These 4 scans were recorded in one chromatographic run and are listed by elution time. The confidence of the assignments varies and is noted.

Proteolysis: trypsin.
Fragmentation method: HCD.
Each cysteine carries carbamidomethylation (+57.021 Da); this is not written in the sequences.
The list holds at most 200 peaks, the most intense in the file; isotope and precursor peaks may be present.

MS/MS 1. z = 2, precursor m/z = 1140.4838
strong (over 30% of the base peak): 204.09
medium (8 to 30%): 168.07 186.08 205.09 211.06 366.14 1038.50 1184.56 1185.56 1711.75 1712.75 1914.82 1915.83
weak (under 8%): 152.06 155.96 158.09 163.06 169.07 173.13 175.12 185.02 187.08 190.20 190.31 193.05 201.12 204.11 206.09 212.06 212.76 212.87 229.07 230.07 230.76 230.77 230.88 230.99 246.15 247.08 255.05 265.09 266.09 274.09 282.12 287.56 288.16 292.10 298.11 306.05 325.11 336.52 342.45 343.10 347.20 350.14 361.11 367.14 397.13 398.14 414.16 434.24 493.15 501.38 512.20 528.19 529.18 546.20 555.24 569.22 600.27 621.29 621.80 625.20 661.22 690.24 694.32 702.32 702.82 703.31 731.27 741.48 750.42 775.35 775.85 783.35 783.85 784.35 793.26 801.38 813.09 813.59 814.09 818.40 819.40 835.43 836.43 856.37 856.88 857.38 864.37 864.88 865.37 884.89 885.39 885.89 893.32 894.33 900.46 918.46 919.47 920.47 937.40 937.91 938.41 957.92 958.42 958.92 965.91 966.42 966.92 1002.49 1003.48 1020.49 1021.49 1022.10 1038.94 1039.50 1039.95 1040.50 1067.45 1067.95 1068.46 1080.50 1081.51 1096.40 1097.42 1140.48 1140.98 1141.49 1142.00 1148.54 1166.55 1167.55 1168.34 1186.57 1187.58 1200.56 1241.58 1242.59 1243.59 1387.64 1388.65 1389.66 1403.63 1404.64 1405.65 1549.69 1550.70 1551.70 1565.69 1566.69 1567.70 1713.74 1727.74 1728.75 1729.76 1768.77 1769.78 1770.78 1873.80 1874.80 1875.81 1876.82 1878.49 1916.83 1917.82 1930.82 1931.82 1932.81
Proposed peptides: not identified

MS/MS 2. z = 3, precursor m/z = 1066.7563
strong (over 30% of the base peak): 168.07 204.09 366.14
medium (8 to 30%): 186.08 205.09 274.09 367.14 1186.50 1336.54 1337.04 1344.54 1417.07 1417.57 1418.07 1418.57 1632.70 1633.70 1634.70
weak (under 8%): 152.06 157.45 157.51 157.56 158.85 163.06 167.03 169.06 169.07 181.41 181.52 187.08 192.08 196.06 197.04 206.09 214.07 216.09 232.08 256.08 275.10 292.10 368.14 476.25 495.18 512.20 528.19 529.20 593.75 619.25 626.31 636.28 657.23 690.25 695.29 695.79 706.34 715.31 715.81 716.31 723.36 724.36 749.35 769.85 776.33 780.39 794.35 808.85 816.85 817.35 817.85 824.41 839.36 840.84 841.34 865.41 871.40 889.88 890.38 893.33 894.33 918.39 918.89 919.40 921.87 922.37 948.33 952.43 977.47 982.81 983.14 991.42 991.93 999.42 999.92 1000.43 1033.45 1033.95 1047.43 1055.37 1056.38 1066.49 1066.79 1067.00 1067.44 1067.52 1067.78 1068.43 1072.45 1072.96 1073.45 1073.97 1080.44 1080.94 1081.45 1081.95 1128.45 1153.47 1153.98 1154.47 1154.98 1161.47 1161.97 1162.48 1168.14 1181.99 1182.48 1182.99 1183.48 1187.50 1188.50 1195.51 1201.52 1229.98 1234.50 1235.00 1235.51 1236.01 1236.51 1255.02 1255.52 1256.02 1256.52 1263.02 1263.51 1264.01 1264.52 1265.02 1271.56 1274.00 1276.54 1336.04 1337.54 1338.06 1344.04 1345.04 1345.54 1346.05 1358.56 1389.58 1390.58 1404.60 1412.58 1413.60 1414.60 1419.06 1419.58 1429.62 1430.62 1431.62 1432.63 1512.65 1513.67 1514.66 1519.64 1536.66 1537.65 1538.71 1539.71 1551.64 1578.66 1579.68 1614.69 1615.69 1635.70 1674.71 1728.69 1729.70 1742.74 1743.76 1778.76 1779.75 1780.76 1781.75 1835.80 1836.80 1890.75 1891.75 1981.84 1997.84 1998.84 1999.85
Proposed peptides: unknown

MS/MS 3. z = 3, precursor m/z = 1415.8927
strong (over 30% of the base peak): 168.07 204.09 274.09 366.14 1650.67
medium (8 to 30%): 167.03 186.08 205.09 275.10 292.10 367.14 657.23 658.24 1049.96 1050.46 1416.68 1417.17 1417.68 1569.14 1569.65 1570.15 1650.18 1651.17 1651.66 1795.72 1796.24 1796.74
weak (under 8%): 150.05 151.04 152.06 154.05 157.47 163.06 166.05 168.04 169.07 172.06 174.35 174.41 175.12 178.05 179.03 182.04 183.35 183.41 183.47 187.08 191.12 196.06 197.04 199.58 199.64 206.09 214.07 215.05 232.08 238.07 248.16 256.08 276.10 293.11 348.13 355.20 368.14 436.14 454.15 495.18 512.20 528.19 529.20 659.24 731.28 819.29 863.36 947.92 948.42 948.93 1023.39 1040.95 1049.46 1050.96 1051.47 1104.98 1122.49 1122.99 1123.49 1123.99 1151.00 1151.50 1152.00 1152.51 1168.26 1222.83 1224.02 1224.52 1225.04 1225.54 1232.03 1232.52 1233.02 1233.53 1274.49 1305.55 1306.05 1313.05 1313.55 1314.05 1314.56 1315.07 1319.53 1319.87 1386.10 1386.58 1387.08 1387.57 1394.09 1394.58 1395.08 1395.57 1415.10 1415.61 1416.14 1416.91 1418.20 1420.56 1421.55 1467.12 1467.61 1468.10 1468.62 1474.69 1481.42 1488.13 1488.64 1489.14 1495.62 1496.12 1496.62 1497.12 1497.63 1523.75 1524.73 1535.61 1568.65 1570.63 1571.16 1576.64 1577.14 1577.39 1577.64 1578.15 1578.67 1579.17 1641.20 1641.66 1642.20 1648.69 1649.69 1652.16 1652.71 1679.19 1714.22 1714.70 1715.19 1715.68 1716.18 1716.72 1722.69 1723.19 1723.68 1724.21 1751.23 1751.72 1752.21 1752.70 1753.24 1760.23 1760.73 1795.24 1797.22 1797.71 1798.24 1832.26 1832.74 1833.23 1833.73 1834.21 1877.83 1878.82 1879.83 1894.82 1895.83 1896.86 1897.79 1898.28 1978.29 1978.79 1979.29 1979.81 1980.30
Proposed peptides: {"KDTCTQECSYFN(+2350.83)ITK": "90%"}
Labelled peaks:
* 168.07 = HexNAc-2H2O
* 169.07 = HexNAc-2H2O iso1
* 186.08 = HexNAc-H2O
* 187.08 = HexNAc-H2O iso1
* 204.09 = HexNAc
* 205.09 = HexNAc iso1
* 248.16 = y2
* 274.09 = NeuAc-H2O
* 275.10 = NeuAc-H2O iso1
* 276.10 = NeuAc-H2O iso2
* 292.10 = NeuAc
* 293.11 = NeuAc iso1
* 366.14 = HexHexNAc
* 367.14 = HexHexNAc iso1
* 368.14 = HexHexNAc iso2
* 528.19 = Hex2HexNAc
* 529.20 = Hex2HexNAc iso1
* 657.23 = HexHexNAcNeuAc
* 658.24 = HexHexNAcNeuAc iso1
* 659.24 = HexHexNAcNeuAc iso2
* 863.36 = b7
* 947.92 = Y0^2
* 948.42 = Y0^2 iso1
* 948.93 = Y0^2 iso2
* 1049.46 = Y1^2
* 1049.96 = Y1^2 iso1
* 1050.46 = Y1^2 iso2
* 1050.96 = Y1^2 iso3
* 1122.49 = Y1+Fuc^2
* 1122.99 = Y1+Fuc^2 iso1
* 1123.49 = Y1+Fuc^2 iso2
* 1123.99 = Y1+Fuc^2 iso3
* 1151.00 = Y2^2
* 1151.50 = Y2^2 iso1
* 1152.00 = Y2^2 iso2
* 1224.02 = Y2+Fuc^2
* 1224.52 = Y2+Fuc^2 iso1
* 1232.03 = Y3^2
* 1232.52 = Y3^2 iso1
* 1233.02 = Y3^2 iso2
* 1233.53 = Y3^2 iso3
* 1313.05 = Y4^2
* 1313.55 = Y4^2 iso1
* 1314.05 = Y4^2 iso2
* 1314.56 = Y4^2 iso3
* 1420.56 = b11
* 1894.82 = Y0
* 1895.83 = Y0 iso1

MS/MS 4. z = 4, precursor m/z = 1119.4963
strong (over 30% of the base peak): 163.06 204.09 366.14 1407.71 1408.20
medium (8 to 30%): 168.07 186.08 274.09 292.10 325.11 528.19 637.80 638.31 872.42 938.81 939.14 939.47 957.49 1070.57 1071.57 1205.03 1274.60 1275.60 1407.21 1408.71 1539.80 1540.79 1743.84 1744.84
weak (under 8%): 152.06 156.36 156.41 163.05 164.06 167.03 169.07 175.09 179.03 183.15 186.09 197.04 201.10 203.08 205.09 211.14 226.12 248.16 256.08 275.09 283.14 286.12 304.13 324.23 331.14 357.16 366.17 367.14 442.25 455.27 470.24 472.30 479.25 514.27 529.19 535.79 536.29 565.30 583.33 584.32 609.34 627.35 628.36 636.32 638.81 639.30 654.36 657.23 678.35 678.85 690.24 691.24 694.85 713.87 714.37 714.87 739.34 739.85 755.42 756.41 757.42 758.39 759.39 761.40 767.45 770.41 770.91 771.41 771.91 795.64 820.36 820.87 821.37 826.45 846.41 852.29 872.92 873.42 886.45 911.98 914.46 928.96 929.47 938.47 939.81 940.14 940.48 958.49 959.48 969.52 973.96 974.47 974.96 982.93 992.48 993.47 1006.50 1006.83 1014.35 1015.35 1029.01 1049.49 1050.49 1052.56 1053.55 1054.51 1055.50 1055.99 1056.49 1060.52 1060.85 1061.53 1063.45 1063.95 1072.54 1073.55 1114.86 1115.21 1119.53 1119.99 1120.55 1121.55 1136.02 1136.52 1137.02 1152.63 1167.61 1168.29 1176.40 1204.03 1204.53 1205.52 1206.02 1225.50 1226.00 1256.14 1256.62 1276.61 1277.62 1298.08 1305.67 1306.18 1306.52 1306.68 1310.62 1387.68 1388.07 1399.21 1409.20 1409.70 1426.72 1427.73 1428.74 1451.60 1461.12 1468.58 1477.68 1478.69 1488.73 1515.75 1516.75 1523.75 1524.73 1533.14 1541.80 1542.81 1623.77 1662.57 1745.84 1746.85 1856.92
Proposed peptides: {"MATPLLMQALPMGALPQGPMQNATK with an N-glycan of about 1865 Da, composition not settled": "90%"}
Labelled peaks:
* 168.07 = HexNAc-2H2O
* 169.07 = HexNAc-2H2O iso1
* 175.09 = a2
* 183.15 = PL-28 internal
* 186.08 = HexNAc-H2O
* 186.09 = QG internal
* 203.08 = b2
* 204.09 = HexNAc
* 205.09 = HexNAc iso1
* 211.14 = PL internal
* 226.12 = PQ internal
* 248.16 = y2
* 283.14 = PQG internal
* 286.12 = b3-18
* 304.13 = b3
* 324.23 = PLL internal
* 331.14 = MQA internal
* 357.16 = PMQ internal
* 366.14 = HexHexNAc
* 367.14 = HexHexNAc iso1
* 455.27 = PLLM internal
* 470.24 = PMGAL internal
* 514.27 = b5
* 528.19 = Hex2HexNAc
* 529.19 = Hex2HexNAc iso1
* 583.33 = PLLMQ internal
* 584.32 = PLLMQ internal iso1
* 609.34 = b6-18
* 627.35 = b6
* 628.36 = b6 iso1
* 654.36 = PLLMQA internal
* 758.39 = b7
* 759.39 = b7 iso1
* 846.41 = y8
* 886.45 = b8
* 938.47 = Y1^3
* 957.49 = b9
* 958.49 = b9 iso1
* 974.47 = y9
* 1052.56 = b10-18
* 1070.57 = b10
* 1071.57 = b10 iso1
* 1305.67 = Y0^2
* 1306.18 = Y0^2 iso1
* 1306.68 = Y0^2 iso2
* 1407.21 = Y1^2
* 1407.71 = Y1^2 iso1
* 1408.20 = Y1^2 iso2
* 1408.71 = Y1^2 iso3
* 1426.72 = b14
* 1427.73 = b14 iso1
* 1428.74 = b14 iso2
* 1539.80 = b15
* 1540.79 = b15 iso1
* 1541.80 = b15 iso2
* 1542.81 = b15 iso3